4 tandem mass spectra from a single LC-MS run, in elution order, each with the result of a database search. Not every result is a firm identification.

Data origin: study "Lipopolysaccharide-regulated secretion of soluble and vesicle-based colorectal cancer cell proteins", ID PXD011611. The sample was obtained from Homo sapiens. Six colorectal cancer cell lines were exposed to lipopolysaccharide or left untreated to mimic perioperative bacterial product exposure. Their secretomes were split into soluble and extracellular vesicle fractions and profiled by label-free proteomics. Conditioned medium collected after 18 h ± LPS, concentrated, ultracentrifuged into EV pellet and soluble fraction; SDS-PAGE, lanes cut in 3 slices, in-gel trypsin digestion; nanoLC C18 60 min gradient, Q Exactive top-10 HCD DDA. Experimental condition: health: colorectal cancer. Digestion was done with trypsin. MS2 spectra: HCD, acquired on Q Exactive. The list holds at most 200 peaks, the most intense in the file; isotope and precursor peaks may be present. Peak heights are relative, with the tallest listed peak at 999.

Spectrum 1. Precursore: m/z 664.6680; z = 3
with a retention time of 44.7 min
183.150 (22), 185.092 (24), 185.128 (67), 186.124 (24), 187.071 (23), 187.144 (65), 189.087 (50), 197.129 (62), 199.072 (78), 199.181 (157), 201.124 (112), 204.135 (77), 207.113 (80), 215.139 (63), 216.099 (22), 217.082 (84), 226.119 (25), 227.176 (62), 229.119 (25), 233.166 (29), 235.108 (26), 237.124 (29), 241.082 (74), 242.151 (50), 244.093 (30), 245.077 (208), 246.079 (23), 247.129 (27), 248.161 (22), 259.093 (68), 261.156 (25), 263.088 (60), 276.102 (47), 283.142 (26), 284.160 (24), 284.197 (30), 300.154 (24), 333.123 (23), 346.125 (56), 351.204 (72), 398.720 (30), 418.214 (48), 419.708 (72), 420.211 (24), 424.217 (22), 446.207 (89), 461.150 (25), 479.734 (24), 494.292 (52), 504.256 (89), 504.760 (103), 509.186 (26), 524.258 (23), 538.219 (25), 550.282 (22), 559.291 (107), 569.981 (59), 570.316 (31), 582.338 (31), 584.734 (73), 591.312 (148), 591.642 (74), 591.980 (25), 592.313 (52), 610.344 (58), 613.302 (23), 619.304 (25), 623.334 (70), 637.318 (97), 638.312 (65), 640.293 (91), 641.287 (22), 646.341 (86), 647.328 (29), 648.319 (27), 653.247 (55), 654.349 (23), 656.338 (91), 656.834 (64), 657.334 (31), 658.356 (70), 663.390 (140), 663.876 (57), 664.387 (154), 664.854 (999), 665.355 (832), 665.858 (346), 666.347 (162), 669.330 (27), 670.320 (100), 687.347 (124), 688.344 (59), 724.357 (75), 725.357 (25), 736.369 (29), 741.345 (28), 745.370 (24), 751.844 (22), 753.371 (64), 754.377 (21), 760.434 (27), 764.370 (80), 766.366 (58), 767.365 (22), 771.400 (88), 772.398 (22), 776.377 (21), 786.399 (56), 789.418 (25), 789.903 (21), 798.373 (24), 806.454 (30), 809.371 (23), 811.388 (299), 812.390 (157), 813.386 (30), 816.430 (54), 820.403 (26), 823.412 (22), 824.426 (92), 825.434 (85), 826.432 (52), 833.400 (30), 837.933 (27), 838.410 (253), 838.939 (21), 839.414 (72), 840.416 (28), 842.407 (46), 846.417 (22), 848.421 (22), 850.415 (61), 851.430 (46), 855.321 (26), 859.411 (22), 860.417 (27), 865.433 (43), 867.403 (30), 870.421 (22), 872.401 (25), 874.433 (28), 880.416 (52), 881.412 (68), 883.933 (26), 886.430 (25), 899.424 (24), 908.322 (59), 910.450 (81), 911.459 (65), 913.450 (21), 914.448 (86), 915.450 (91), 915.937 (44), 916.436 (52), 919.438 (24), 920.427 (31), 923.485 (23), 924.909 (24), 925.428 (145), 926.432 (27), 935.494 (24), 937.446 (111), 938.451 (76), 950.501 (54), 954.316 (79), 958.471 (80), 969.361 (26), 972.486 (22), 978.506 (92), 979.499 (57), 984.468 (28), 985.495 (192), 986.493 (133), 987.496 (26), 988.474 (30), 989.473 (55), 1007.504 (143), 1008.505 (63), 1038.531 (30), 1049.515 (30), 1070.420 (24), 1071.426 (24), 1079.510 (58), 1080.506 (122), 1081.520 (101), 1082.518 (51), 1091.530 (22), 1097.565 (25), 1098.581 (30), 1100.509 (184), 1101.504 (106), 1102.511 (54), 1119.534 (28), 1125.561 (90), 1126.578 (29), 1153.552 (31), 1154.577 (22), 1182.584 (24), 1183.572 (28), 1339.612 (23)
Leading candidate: LW(+15.99)AHVYAGAPVSSPEYTK
Chance of being right: 35%
Not ruled out: something unlisted 65%
Fragment assignments:
mz,ion
248.16,y2+
637.32,y5+
724.36,y6+
811.39,y7+
910.45,y8+
1007.50,y9+
504.26,y9++
524.26,b4+
623.33,b5+
786.40,b6+
914.45,b8+
985.50,b9+
591.31,b11++
619.30,y5-H2O+
559.29,y11-H2O++
669.33,b13-H2O++
504.76,y9++ iso1
725.36,y6+ iso1
812.39,y7+ iso1
911.46,y8+ iso1
915.45,b8+ iso1
986.49,b9+ iso1
987.50,b9+ iso2
1008.51,y9+ iso1

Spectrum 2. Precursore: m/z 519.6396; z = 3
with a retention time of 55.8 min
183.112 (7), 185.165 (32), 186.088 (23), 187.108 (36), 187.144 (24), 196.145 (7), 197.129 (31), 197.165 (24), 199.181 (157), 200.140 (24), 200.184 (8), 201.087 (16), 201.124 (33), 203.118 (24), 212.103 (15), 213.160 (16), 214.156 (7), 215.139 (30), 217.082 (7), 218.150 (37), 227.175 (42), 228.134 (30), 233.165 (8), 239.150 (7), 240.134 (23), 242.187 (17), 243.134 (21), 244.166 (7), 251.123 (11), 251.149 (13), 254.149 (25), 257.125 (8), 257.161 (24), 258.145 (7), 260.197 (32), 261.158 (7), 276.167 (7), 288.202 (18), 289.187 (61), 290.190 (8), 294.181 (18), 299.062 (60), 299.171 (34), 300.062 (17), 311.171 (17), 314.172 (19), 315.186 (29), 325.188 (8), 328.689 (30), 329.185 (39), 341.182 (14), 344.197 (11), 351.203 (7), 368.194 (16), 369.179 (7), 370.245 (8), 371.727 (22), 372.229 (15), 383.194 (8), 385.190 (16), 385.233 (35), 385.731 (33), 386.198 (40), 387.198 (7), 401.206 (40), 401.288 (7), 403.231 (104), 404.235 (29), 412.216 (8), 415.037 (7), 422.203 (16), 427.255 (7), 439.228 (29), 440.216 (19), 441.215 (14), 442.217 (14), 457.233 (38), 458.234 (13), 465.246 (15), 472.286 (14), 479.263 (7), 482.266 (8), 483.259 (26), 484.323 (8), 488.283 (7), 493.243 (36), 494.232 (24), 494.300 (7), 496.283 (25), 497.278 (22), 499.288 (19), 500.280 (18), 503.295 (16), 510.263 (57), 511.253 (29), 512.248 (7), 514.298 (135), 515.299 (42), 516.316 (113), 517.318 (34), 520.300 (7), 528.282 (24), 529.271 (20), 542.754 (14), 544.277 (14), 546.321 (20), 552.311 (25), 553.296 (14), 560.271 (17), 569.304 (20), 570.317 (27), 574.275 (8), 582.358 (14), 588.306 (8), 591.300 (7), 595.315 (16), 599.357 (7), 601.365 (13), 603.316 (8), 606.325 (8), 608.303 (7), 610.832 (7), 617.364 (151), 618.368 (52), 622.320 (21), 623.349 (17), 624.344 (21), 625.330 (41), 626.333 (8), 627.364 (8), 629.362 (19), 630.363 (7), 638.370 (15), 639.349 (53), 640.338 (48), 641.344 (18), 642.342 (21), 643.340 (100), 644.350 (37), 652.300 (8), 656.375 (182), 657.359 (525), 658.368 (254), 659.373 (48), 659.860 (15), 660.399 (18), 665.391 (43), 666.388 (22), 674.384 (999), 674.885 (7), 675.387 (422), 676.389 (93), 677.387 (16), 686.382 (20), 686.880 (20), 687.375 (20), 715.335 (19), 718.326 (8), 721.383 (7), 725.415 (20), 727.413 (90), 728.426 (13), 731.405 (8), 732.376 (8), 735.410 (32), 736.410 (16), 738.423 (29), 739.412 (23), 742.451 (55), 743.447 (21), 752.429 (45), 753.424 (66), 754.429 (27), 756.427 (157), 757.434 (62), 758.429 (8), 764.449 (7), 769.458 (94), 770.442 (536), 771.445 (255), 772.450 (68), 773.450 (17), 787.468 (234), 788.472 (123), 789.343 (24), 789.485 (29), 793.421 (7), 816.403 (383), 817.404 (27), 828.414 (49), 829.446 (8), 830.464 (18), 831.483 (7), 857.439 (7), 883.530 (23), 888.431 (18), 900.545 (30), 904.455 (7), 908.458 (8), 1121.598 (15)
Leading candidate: KQSLGE(+14.02)LIGTLNAAK
Chance of being right: 90%
Fragment assignments:
mz,ion
218.15,y2+
289.19,y3+
403.23,y4+
516.32,y5+
617.36,y6+
674.38,y7+
787.47,y8+
900.55,y9+
257.16,b2+
344.20,b3+
514.30,b5+
657.36,b6+
329.19,b6++
770.44,b7+
883.53,b8+
200.14,y2-H2O+
201.12,y2-NH3+
499.29,y5-NH3+
599.36,y6-H2O+
656.38,y7-H2O+
328.69,y7-H2O++
769.46,y8-H2O+
385.23,y8-H2O++
239.15,b2-H2O+
240.13,b2-NH3+
496.28,b5-H2O+
497.28,b5-NH3+
639.35,b6-H2O+
640.34,b6-NH3+
752.43,b7-H2O+
753.42,b7-NH3+
629.36,a6+
742.45,a7+
186.09,int(NA)
187.14,int(TL-CO)
197.13,int(TL-H2O)
199.18,int(LI-CO)
201.09,int(GE(+14.02))
215.14,int(TL)
227.18,int(LI)
228.13,int(LN)
257.13,int(NAA)
258.15,int(SLG)
299.17,int(LNA)
314.17,int(LGE(+14.02))
401.21,int(SLGE(+14.02))
427.26,int(LGE(+14.02)L)
200.18,int(LI-CO) iso1
290.19,y3+ iso1
404.24,y4+ iso1
515.30,b5+ iso1
517.32,y5+ iso1
618.37,y6+ iso1
630.36,a6+ iso1
641.34,b6-NH3+ iso1
658.37,b6+ iso1
659.37,b6+ iso2
675.39,y7+ iso1
676.39,y7+ iso2
677.39,y7+ iso3
743.45,a7+ iso1
754.43,b7-NH3+ iso1
771.45,b7+ iso1
772.45,b7+ iso2
773.45,b7+ iso3
788.47,y8+ iso1

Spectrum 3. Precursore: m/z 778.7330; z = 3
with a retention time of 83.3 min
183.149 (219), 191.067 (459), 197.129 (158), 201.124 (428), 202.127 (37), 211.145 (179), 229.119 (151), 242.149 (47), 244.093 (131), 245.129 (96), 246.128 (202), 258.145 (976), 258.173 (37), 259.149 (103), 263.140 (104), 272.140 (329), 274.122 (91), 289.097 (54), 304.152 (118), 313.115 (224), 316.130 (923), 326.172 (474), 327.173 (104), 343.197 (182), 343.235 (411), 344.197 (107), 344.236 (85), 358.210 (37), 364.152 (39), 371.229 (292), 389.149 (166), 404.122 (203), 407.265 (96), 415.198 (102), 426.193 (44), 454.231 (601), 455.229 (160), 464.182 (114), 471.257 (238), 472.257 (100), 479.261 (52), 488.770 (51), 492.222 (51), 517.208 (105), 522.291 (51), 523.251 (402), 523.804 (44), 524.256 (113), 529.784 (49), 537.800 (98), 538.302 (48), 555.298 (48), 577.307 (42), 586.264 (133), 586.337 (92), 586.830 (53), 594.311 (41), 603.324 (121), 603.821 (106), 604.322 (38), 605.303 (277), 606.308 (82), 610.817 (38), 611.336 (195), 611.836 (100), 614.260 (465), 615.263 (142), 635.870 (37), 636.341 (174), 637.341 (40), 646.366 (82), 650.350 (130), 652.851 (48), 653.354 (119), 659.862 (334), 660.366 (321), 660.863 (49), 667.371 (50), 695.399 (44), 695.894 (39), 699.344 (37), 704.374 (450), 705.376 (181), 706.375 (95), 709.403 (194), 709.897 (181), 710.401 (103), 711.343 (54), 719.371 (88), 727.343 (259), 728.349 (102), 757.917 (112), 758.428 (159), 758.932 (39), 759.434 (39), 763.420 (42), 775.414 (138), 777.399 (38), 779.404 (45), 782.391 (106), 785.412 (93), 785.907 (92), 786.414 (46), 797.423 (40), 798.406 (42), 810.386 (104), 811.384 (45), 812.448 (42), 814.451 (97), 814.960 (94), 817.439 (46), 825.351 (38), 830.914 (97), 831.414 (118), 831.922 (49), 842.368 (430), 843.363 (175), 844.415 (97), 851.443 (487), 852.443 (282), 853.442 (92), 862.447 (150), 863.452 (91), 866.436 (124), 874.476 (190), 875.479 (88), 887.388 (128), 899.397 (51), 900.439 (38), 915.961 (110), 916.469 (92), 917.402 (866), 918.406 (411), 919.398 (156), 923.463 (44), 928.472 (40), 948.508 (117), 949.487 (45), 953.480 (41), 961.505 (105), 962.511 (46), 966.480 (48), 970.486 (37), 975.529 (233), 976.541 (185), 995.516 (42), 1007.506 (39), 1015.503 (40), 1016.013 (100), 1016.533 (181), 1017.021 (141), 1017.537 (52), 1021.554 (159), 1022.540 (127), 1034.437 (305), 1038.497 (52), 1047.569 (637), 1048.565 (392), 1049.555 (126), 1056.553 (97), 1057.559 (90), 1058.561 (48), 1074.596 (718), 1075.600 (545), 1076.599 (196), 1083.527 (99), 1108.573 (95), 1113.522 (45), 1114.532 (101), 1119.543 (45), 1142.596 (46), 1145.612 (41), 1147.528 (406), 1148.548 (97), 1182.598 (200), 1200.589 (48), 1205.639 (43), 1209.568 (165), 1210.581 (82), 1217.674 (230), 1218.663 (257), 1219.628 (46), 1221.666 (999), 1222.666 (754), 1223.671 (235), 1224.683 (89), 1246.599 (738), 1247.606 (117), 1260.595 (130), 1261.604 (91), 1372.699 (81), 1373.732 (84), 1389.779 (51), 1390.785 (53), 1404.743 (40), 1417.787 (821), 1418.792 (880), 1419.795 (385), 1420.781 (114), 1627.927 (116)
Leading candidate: SLGLPE(+14.02)NHIVFPVPIDQC(+57.02)IDG
Chance of being right: 80%
Not ruled out: something unlisted 20%
Fragment assignments:
mz,ion
191.07,y2+
304.15,y3+
464.18,y4+
917.40,y8+
1113.52,y10+
1260.60,y11+
201.12,b2+
258.15,b3+
371.23,b4+
611.34,b6+
862.45,b8+
975.53,b9+
1074.60,b10+
537.80,b10++
1221.67,b11+
659.86,b12++
1417.79,b13+
709.40,b13++
757.92,b14++
1627.93,b15+
1016.01,b18++
899.40,y8-H2O+
479.26,b9-H2O++
1007.51,b18-NH3++
343.24,a4+
326.17,int(PID)
344.20,int(VFP)
389.15,int(C(+57.02)ID)
404.12,int(DQC(+57.02))
407.27,int(PVPI)
454.23,int(PIDQ)
492.22,int(PE(+14.02)NH)
517.21,int(IDQC(+57.02))
522.29,int(PVPID)
605.30,int(PE(+14.02)NHI)
614.26,int(PIDQC(+57.02))
650.35,int(PVPIDQ)
704.37,int(PE(+14.02)NHIV)
727.34,int(PIDQC(+57.02)I)
202.13,b2+ iso1
259.15,b3+ iso1
327.17,int(PID) iso1
344.24,a4+ iso1
455.23,int(PIDQ) iso1
538.30,b10++ iso1
606.31,int(PE(+14.02)NHI) iso1
615.26,int(PIDQC(+57.02)) iso1
660.37,b12++ iso1
660.86,b12++ iso2
705.38,int(PE(+14.02)NHIV) iso1
706.38,int(PE(+14.02)NHIV) iso2
728.35,int(PIDQC(+57.02)I) iso1
863.45,b8+ iso1
918.41,y8+ iso1
976.54,b9+ iso1
1075.60,b10+ iso1
1076.60,b10+ iso2
1222.67,b11+ iso1
1223.67,b11+ iso2
1224.68,b11+ iso3
1261.60,y11+ iso1
1418.79,b13+ iso1
1419.80,b13+ iso2

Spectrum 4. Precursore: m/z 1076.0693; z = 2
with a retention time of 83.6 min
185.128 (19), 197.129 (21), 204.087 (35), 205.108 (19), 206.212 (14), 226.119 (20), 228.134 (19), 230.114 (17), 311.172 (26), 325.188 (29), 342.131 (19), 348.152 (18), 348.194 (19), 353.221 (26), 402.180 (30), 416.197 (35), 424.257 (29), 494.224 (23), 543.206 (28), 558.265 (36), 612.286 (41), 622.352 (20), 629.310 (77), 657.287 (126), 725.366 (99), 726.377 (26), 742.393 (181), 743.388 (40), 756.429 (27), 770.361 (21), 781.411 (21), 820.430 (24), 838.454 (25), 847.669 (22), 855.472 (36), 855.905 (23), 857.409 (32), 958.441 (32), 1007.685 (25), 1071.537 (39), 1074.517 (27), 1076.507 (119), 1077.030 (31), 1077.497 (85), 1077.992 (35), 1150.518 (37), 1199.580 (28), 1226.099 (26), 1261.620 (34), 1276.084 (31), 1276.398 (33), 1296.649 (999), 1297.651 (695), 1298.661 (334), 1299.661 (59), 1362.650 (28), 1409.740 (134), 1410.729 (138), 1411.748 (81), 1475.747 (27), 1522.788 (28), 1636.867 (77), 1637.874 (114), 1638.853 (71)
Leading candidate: LAAC(+57.02)VNLIPQITSIYEW(+31.99)K
Chance of being right: 90%
Fragment assignments:
mz,ion
494.22,y3+
657.29,y4+
770.36,y5+
857.41,y6+
958.44,y7+
1071.54,y8+
1199.58,y9+
1296.65,y10+
1409.74,y11+
1522.79,y12+
1636.87,y13+
185.13,b2+
416.20,b4+
629.31,b6+
742.39,b7+
855.47,b8+
348.15,y2-NH3+
612.29,b6-NH3+
725.37,b7-NH3+
838.45,b8-NH3+
226.12,int(PQ)
228.13,int(NL)
402.18,int(AAC(+57.02)V)
1297.65,y10+ iso1
1298.66,y10+ iso2
1299.66,y10+ iso3
1637.87,y13+ iso1